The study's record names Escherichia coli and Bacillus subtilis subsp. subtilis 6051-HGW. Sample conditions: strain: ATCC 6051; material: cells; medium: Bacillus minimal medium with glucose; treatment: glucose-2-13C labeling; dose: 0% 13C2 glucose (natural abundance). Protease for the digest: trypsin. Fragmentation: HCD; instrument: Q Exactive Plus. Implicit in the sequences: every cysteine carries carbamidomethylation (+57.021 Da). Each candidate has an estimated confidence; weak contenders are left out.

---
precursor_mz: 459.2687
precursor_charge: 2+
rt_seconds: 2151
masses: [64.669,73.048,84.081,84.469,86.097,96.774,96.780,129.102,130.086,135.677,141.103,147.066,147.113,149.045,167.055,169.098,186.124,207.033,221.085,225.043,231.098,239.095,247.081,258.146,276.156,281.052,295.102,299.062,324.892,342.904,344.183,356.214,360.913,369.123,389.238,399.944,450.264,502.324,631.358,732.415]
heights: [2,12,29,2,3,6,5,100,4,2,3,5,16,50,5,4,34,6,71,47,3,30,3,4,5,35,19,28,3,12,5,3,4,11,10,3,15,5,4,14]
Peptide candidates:
- GKTELLEK 99%
Theoretical neutral mass: 916.5229 Da | Precursor mass error: -0.1 ppm | Explained intensity: 39% | Cleavages seen: 5 of 7 | Protein's organism: Bacillus subtilis | Order not shown by the fragments: G1-K2, T3-E4
Ions assigned: 147.113 = y1, 276.156 = y2, 389.238 = y3, 502.324 = y4, 732.415 = y6, 186.124 = b2, 129.102 = y1-H2O, 130.086 = y1-NH3, 258.146 = y2-H2O, 169.098 = b2-NH3, 450.264 = prec-H2O^2, 84.081 = imm K-NH3, 86.097 = imm L/I